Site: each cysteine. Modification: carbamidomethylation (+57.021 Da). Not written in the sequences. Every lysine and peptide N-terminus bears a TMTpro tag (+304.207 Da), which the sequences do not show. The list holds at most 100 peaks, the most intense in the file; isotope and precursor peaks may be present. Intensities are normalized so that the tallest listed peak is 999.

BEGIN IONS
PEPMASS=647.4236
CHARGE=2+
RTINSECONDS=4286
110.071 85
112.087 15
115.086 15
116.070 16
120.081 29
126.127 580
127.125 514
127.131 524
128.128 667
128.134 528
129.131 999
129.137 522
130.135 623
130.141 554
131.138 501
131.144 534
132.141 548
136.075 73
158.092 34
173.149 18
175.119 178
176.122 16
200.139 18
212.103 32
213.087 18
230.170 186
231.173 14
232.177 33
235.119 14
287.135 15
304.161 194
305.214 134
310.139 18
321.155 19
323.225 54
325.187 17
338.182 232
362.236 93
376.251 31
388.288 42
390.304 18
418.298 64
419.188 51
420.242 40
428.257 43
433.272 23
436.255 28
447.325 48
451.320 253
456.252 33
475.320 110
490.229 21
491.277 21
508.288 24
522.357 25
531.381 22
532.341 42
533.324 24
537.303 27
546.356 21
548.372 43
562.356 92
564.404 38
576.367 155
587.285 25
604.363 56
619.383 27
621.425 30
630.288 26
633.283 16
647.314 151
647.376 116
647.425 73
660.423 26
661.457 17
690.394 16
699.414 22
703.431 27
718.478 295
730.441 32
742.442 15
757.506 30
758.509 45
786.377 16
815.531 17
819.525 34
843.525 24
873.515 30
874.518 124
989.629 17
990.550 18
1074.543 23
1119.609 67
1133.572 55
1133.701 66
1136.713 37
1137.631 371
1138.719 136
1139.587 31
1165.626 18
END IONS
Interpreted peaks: [(129.131, "reporter"), (128.128, "reporter"), (130.135, "reporter"), (126.127, "reporter"), (130.141, "reporter"), (132.141, "reporter"), (131.144, "reporter"), (128.134, "reporter"), (127.131, "reporter"), (129.137, "reporter"), (127.125, "reporter"), (131.138, "reporter"), (718.478, "y4"), (451.320, "y1"), (576.367, "b3"), (305.214, "whole tag"), (475.320, "b2"), (362.236, "b1"), (647.425, "p(2+)"), (447.325, "a2"), (548.372, "a3"), (564.404, "y2"), (819.525, "y5"), (730.441, "b5"), (621.425, "y3"), (843.525, "b6"), (815.531, "a6")]
Top hit: GLTPGLK (confidence 99%)
Theoretical neutral mass: 1292.8313 Da | Intensity explained: 70% | Bond coverage: 6 of 6 | Taxon: Mus musculus

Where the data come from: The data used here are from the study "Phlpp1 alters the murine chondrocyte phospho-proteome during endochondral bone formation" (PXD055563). The sample originates from Mus musculus. Conditions of this sample: material: chondrocytes; extract: total protein (unenriched); fraction: 05. The peptides result from digestion with trypsin. Recorded on Orbitrap Fusion Lumos.